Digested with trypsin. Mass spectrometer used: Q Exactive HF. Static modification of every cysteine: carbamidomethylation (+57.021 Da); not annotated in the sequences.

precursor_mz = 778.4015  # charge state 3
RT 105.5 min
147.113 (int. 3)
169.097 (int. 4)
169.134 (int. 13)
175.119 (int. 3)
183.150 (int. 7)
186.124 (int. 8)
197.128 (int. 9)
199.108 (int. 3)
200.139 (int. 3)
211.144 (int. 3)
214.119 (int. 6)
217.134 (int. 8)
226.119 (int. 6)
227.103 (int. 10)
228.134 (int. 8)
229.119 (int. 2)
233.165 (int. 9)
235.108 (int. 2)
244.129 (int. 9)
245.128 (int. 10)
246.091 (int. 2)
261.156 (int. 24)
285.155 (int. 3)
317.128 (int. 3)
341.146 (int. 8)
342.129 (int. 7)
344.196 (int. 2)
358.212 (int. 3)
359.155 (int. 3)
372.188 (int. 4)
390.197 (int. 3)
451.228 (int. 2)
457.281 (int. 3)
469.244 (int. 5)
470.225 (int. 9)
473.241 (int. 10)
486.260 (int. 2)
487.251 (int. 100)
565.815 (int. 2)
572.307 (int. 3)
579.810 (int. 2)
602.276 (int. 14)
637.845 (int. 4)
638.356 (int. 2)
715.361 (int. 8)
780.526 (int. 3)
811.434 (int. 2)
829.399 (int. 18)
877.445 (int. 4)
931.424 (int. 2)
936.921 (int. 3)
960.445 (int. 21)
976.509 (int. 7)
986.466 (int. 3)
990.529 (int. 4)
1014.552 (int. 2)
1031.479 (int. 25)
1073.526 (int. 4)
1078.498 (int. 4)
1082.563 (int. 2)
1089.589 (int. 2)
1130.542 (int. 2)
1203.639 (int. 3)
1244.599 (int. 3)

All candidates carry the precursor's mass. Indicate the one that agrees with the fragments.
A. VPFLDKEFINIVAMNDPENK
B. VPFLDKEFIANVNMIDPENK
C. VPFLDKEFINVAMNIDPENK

C, VPFLDKEFINVAMNIDPENK. b and y ions with a match: 15 for A, 16 for B and 19 for C.

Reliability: 99%
Assigned peaks: y1 = 147.113; y2 = 261.156; y3 = 390.197; y4 = 487.251; y4++ = 244.129; y5 = 602.276; y6 = 715.361; y7 = 829.399; y8 = 960.445; y9 = 1031.479; y10 = 1130.542; y11 = 1244.599; b2 = 197.128; b3 = 344.196; b4 = 457.281; b5 = 572.307; b8 = 976.509; b9 = 1089.589; b10 = 1203.639; y3-H2O = 372.188; y4-H2O = 469.244; y4-NH3 = 470.225; b7-H2O = 811.434; a2 = 169.134; int(NV-CO) = 186.124; int(PE-CO) = 199.108; int(IN-CO) = 200.139; int(NV) = 214.119; int(PF-CO) = 217.134; int(PE) = 227.103; int(IN) = 228.134; int(LD) = 229.119; int(PF) = 245.128; int(MN) = 246.091; int(NVA) = 285.155; int(AMN) = 317.128; int(PEN) = 341.146; int(DPE) = 342.129; int(PFL) = 358.212; int(PFLD) = 473.241